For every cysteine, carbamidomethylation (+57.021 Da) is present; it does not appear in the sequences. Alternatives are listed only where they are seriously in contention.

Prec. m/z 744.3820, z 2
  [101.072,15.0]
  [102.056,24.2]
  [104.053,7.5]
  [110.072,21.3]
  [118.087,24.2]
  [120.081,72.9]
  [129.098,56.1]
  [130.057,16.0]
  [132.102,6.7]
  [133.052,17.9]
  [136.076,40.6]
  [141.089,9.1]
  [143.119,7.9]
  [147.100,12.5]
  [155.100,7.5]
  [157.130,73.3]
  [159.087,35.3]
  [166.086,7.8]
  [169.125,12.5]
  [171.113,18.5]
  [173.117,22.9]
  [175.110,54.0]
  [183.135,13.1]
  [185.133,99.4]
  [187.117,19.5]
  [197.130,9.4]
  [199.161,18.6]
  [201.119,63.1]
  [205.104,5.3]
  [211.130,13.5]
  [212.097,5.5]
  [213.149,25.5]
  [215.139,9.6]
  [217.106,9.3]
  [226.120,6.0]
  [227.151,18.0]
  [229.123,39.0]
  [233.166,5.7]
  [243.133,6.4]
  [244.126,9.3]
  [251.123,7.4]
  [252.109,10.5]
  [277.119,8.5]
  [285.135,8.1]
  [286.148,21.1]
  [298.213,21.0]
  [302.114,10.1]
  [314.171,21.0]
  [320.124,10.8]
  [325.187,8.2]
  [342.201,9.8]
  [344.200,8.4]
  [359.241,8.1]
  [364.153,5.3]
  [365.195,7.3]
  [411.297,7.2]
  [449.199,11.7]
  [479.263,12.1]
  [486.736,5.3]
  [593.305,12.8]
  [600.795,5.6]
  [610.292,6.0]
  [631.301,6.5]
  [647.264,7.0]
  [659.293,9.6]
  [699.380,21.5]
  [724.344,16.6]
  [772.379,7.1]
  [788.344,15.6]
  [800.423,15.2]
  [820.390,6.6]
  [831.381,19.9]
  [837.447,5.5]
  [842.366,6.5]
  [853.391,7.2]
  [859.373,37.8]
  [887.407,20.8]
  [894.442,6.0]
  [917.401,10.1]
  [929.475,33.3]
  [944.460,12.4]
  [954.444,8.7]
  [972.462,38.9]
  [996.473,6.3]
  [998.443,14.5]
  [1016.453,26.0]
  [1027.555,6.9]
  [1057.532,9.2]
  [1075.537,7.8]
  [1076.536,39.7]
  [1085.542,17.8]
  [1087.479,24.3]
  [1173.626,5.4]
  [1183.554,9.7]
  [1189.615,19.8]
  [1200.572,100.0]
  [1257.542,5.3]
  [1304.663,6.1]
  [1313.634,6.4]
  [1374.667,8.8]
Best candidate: IAEYMNHLIDIGV
How sure: 99%
Competing matches: n/a
Mods: none
Precursor mass error: +0.3 ppm
Matched intensity: 28%
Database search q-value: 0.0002
Observed mass: 1486.749 Da
Peptide ends: one end was not made by the enzyme
Ions assigned: 102.056 imm. E, 104.053 imm. M, 110.072 imm. H, 118.087 y(1), 136.076 imm. Y, 175.110 y(2), 314.171 b(3), 342.201 internal LID, 364.153 internal AEY, 365.195 internal NHL, 479.263 internal HLID, 486.736 b(8)^2, 600.795 b(10)^2, 831.381 a(7), 842.366 b(7)-NH3, 859.373 b(7), 944.460 a(8), 954.444 b(8)-H2O, 972.462 b(8), 1085.542 b(9), 1183.554 b(10)-NH3, 1200.572 b(10), 1313.634 b(11), 1374.667 y(12)

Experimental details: The sample was obtained from Homo sapiens. Experimental condition: material: saliva. The proteins had been digested by trypsin. Spectrometer: Q Exactive.